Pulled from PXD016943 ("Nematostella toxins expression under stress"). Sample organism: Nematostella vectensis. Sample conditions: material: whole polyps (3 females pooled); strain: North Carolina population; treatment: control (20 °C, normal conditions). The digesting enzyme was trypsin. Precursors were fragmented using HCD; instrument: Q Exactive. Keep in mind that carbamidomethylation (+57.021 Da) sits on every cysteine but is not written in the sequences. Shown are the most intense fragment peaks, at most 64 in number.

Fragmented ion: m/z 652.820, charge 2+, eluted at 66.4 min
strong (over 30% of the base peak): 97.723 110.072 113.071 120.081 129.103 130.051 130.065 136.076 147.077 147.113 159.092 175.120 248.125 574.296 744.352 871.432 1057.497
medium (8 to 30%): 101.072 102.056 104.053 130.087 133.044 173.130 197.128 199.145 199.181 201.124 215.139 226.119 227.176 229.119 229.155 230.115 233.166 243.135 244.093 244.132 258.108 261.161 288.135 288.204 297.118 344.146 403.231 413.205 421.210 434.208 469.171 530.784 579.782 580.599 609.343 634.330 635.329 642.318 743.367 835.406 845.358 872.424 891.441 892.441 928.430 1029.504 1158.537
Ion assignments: [(147.08, "y1 +Q"), (248.13, "y2 +T"), (434.21, "y3 +W"), (642.32, "b6"), (743.37, "b7 +T"), (871.43, "b8 +Q"), (1057.50, "b9 +W"), (1158.54, "b10 +T"), (579.78, "b10²⁺"), (130.05, "y1-NH3"), (230.12, "y2-H2O"), (244.09, "int. GEG"), (101.07, "imm(Q)"), (102.06, "imm(E)"), (159.09, "imm(W)")]
Peptide: REGEGITQWTQ 99%
Molecular formula: C55H85N17O20 | Bond coverage: 5 of 10 | Precursor neutral mass: 1303.625 Da